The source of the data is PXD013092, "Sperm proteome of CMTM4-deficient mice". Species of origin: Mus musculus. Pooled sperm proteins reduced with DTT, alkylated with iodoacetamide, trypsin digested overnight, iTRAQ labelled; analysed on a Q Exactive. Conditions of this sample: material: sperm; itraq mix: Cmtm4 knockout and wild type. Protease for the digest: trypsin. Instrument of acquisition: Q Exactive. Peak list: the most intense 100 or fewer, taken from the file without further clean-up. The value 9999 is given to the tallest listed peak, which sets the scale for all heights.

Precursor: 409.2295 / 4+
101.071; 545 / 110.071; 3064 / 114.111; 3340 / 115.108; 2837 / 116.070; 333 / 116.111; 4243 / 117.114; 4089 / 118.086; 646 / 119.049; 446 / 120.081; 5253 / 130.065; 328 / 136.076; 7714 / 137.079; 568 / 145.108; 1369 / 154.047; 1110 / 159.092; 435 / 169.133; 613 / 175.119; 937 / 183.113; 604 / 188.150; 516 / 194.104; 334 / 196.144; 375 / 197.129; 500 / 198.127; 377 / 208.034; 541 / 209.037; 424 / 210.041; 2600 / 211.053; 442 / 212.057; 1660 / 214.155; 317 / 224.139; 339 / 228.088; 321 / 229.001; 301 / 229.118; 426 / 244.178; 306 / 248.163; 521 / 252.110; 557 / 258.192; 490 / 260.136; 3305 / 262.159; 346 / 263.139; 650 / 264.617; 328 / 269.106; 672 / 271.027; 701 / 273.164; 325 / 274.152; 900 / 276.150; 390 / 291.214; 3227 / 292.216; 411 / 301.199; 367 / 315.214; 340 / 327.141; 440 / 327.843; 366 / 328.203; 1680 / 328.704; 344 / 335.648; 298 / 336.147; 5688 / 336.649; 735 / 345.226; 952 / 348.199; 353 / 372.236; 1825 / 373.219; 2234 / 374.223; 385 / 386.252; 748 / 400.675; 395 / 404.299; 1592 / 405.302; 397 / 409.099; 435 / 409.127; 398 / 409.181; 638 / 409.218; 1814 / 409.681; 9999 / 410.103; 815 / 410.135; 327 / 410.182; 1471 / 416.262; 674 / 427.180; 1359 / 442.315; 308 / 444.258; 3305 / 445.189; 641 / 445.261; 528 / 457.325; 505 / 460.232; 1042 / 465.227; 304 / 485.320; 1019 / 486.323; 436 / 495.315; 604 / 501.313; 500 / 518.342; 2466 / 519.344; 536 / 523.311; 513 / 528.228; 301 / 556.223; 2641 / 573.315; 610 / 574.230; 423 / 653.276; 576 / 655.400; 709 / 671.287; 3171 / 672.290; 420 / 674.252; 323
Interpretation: (itraq4)-DIAYQLMHNIK(itraq4) (prob. 0.99)
Modified residues: an iTRAQ 4-plex tag on the N-terminus and an iTRAQ 4-plex tag on K11
Molecular formula: C68[13C]6H120N18[15N]2O19S
Theoretical neutral mass: 1632.8901 Da
Mass error: -0.8 ppm
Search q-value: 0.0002
Order taken from the database: Y4-M7
Peaks accounted for:
| m/z | ion |
|---|---|
| 291.214 | y1 |
| 404.299 | y2 |
| 518.342 | y3 |
| 655.400 | y4 |
| 328.203 | y4²⁺ |
| 260.136 | b1 |
| 373.219 | b2 |
| 444.258 | b3 |
| 501.313 | y3-NH3 |
| 345.226 | a2 |
| 416.262 | a3 |
| 101.071 | immonium Q |
| 110.071 | immonium H |
| 136.076 | immonium Y |
| 145.108 | whole tag |
| 114.111 | tag reporter |
| 115.108 | tag reporter |
| 116.111 | tag reporter |
| 117.114 | tag reporter |
| 137.079 | immonium Y M+1 |
| 292.216 | y1 M+1 |
| 328.704 | y4²⁺ M+1 |
| 374.223 | b2 M+1 |
| 405.302 | y2 M+1 |
| 445.261 | b3 M+1 |
| 519.344 | y3 M+1 |